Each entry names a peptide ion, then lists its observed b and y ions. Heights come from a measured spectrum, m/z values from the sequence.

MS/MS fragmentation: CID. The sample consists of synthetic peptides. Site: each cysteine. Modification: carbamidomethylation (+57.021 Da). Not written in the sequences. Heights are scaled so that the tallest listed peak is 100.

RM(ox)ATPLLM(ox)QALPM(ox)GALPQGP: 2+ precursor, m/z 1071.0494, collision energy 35
301.151[1] (y3)
375.181[1] (b3)
398.203[42] (y4)
476.229[7] (b4)
511.287[8] (y5)
573.281[1] (b5)
573.294[1] (b10 2+)
582.325[1] (y6)
629.836[1] (b11 2+)
639.346[2] (y7)
686.365[4] (b6)
751.880[1] (b13 2+)
780.391[1] (b14 2+)
786.381[1] (y8)
799.449[8] (b7)
815.909[4] (b15 2+)
872.451[12] (b16 2+)
883.434[98] (y9)
920.978[2] (b17 2+)
946.485[8] (b8)
985.007[26] (b18 2+)
996.518[12] (y10)
1013.518[28] (b19 2+)
1074.543[1] (b9)
1145.581[11] (b10)
1195.614[16] (y12)
1258.665[100] (b11)
1342.649[5] (y13)
1355.717[2] (b12)
1455.733[3] (y14)
1502.753[4] (b13)
1559.774[1] (b14)
1568.818[1] (y15)
1630.811[9] (b15)
1665.870[6] (y16)
1743.895[66] (b16)
1766.918[2] (y17)
1837.955[1] (y18)

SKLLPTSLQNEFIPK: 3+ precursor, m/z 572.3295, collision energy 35
165.113[1] (b3 2+)
179.128[1] (y3 2+)
216.134[2] (b2)
244.166[49] (y2)
252.663[1] (y4 2+)
270.181[1] (b5 2+)
317.184[1] (y5 2+)
320.705[1] (b6 2+)
329.218[2] (b3)
357.250[9] (y3)
364.221[1] (b7 2+)
374.205[2] (y6 2+)
420.763[8] (b8 2+)
438.235[5] (y7 2+)
442.302[43] (b4)
484.792[7] (b9 2+)
494.777[6] (y8 2+)
504.318[6] (y4)
538.293[3] (y9 2+)
539.355[2] (b5)
541.814[3] (b10 2+)
588.817[2] (y10 2+)
606.335[7] (b11 2+)
633.361[5] (y5)
637.343[62] (y11 2+)
640.403[3] (b6)
679.869[17] (b12 2+)
693.885[4] (y12 2+)
727.435[44] (b7)
736.411[100] (b13 2+)
747.404[20] (y6)
750.427[4] (y13 2+)
784.938[4] (b14 2+)
814.475[1] (y14 2+)
840.519[4] (b8)
875.462[13] (y7)
968.578[1] (b9)
988.546[1] (y8)
1075.578[1] (y9)
1082.620[1] (b10)
1176.626[1] (y10)
1211.663[1] (b11)
1273.679[1] (y11)
1358.731[1] (b12)

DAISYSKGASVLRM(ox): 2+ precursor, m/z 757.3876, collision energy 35
300.155[9] (b3)
322.154[6] (y2)
375.202[1] (y7 2+)
383.193[1] (b7 2+)
387.187[12] (b4)
435.238[17] (y3)
439.250[6] (y8 2+)
447.222[1] (b9 2+)
482.766[10] (y9 2+)
534.307[14] (y4)
540.272[1] (b11 2+)
550.251[5] (b5)
564.298[22] (y10 2+)
596.814[1] (b12 2+)
607.814[91] (y11 2+)
621.339[37] (y5)
637.283[17] (b6)
664.356[31] (y12 2+)
674.865[57] (b13 2+)
692.376[31] (y6)
699.874[100] (y13 2+)
749.397[82] (y7)
765.378[4] (b7)
822.399[13] (b8)
877.492[53] (y8)
893.436[21] (b9)
964.524[98] (y9)
980.468[5] (b10)
1079.537[5] (b11)
1127.588[29] (y10)
1192.621[5] (b12)
1214.620[43] (y11)
1327.704[1] (y12)
1348.722[4] (b13)

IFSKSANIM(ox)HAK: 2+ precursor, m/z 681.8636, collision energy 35
218.150[5] (y2)
261.160[14] (b2)
348.192[13] (b3)
355.209[12] (y3)
431.245[1] (b8 2+)
444.224[2] (y8 2+)
476.287[10] (b4)
502.244[20] (y4)
508.271[20] (y9 2+)
551.787[100] (y10 2+)
563.319[20] (b5)
573.292[14] (b10 2+)
608.811[52] (b11 2+)
615.328[11] (y5)
625.322[43] (y11 2+)
634.356[15] (b6)
729.371[21] (y6)
748.399[8] (b7)
800.408[30] (y7)
861.483[14] (b8)
887.440[100] (y8)
1008.518[10] (b9)
1015.535[7] (y9)
1102.567[19] (y10)
1145.577[9] (b10)
1216.614[3] (b11)
1249.636[2] (y11)

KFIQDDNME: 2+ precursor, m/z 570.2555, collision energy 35
259.160[9] (b4 2+)
276.171[3] (b2)
279.101[8] (y2)
374.187[2] (b6 2+)
389.255[19] (b3)
393.144[4] (y3)
431.209[5] (b7 2+)
496.729[100] (b8 2+)
508.171[5] (y4)
517.313[18] (b4)
623.198[12] (y5)
632.340[9] (b5)
747.367[8] (b6)
751.256[22] (y6)
861.410[28] (b7)
864.340[13] (y7)
992.451[89] (b8)
1011.409[10] (y8)

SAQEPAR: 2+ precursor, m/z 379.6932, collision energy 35
159.076[12] (b2)
175.119[3] (y1)
246.156[1] (y2)
287.135[9] (b3)
300.659[100] (y5 2+)
336.177[5] (y6 2+)
343.209[29] (y3)
416.178[15] (b4)
472.251[38] (y4)
513.230[1] (b5)
584.267[2] (b6)
600.310[34] (y5)
671.347[1] (y6)

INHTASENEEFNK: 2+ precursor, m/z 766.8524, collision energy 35
228.134[1] (b2)
261.156[3] (y2)
365.193[10] (b3)
408.224[10] (y3)
434.201[1] (b8 2+)
466.241[9] (b4)
537.267[23] (y4)
537.278[23] (b5)
563.244[1] (b10 2+)
584.759[1] (y10 2+)
624.310[2] (b6)
636.778[4] (b11 2+)
653.289[100] (y11 2+)
666.309[4] (y5)
710.310[19] (y12 2+)
753.353[5] (b7)
780.352[14] (y6)
867.396[4] (b8)
909.395[8] (y7)
996.427[51] (y8)
996.438[51] (b9)
1067.464[58] (y9)
1125.481[18] (b10)
1168.512[52] (y10)
1272.549[7] (b11)
1305.571[6] (y11)
1386.592[5] (b12)

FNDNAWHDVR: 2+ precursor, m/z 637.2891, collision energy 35
262.119[4] (b2)
274.187[76] (y2)
356.680[1] (y5 2+)
377.146[4] (b3)
389.214[13] (y3)
392.198[1] (y6 2+)
443.186[1] (b7 2+)
449.220[10] (y7 2+)
491.188[3] (b4)
506.733[12] (y8 2+)
526.273[29] (y4)
550.233[1] (b9 2+)
562.226[9] (b5)
563.755[15] (y9 2+)
712.353[32] (y5)
748.305[6] (b6)
783.390[12] (y6)
885.364[14] (b7)
897.433[13] (y7)
1000.391[100] (b8)
1012.460[12] (y8)
1099.459[8] (b9)
1126.502[2] (y9)

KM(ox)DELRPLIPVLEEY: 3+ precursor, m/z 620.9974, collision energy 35
182.081[5] (y1)
196.086[1] (b3 2+)
276.138[1] (b2)
311.124[6] (y2)
317.149[1] (b5 2+)
391.165[1] (b3)
395.200[1] (b6 2+)
440.166[4] (y3)
500.268[1] (b8 2+)
520.207[1] (b4)
553.250[5] (y4)
556.810[40] (b9 2+)
605.337[1] (b10 2+)
633.291[1] (b5)
652.319[1] (y5)
654.871[18] (b11 2+)
671.392[1] (y11 2+)
711.413[30] (b12 2+)
749.372[20] (y6)
775.934[54] (b13 2+)
789.392[1] (b6)
793.427[1] (y13 2+)
840.455[100] (b14 2+)
862.456[1] (y7)
866.945[1] (y14 2+)
886.445[1] (b7)
975.540[1] (y8)
999.529[1] (b8)
1072.593[1] (y9)
1112.613[1] (b9)
1308.734[1] (b11)

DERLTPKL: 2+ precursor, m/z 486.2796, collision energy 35
245.077[1] (b2)
260.197[4] (y2)
286.194[1] (y5 2+)
308.158[1] (b5 2+)
357.250[36] (y3)
364.245[8] (y6 2+)
401.178[4] (b3)
420.732[12] (b7 2+)
428.766[100] (y7 2+)
458.297[2] (y4)
514.262[6] (b4)
571.381[10] (y5)
615.310[100] (b5)
712.362[1] (b6)
727.482[1] (y6)
840.457[10] (b7)
856.525[1] (y7)

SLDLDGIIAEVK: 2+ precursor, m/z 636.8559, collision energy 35
201.123[17] (b2)
246.181[15] (y2)
316.150[49] (b3)
336.718[1] (y6 2+)
365.229[1] (y7 2+)
375.224[24] (y3)
429.234[20] (b4)
446.261[55] (y4)
479.284[1] (y9 2+)
536.798[8] (y10 2+)
544.261[41] (b5)
559.345[71] (y5)
593.340[2] (y11 2+)
601.283[6] (b6)
672.429[10] (y6)
714.367[36] (b7)
729.451[74] (y7)
827.451[29] (b8)
844.477[88] (y8)
898.488[20] (b9)
957.562[35] (y9)
1027.531[17] (b10)
1072.589[100] (y10)
1126.599[14] (b11)